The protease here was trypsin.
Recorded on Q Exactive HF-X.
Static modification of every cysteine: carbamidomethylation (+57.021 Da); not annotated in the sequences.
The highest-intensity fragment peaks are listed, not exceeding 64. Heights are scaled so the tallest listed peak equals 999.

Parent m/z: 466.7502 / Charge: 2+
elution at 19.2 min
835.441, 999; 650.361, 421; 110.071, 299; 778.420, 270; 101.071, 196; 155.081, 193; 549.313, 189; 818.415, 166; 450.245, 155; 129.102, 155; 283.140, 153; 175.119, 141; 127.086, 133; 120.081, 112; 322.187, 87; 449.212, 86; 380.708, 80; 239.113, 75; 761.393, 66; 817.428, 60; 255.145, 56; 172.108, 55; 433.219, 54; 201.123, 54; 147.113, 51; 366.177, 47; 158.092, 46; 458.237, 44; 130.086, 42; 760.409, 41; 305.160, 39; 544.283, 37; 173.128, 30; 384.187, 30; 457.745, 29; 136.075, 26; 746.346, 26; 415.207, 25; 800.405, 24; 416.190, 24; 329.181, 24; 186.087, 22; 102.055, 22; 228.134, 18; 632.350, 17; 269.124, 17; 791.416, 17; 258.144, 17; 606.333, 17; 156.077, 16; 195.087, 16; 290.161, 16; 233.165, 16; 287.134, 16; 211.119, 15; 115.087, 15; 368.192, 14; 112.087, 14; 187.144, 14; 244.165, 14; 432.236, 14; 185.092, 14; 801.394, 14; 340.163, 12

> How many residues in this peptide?
It contains 8 residues.

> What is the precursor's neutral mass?
Evaluating 2 × (m/z − 1.00728) gives 931.486 Da.

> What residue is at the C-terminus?
Arginine, i.e. R.

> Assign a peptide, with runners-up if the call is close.
PGQTVQFR
How sure: confident, 99%
Runners-up: none in contention

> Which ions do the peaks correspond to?
101.071,imm Q
112.087,imm R-NH3
120.081,imm F
127.086,a2
155.081,b2
158.092,y1-NH3
173.128,int(TV-CO)
175.119,y1
186.087,int(GQ)
201.123,int(TV)
228.134,int(VQ)
255.145,a3
269.124,int(GQT-H2O)
283.140,b3
287.134,int(GQT)
305.160,y2-NH3
322.187,y2
329.181,int(QTV)
366.177,b4-H2O
380.708,y6-H2O 2+
384.187,b4
432.236,y3-H2O
433.219,y3-NH3
450.245,y3
457.745,p-H2O 2+
458.237,p-NH3 2+
549.313,y4
632.350,y5-H2O
650.361,y5
760.409,y6-H2O
761.393,y6-NH3
778.420,y6
817.428,y7-H2O
818.415,y7-NH3
835.441,y7

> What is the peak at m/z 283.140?
m/z: 283.140 | Ion: b3 | Description: the first 3 residues (PGQ), charge 1+

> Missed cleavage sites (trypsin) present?
Zero missed sites.

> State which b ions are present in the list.
b2, b3 and b4.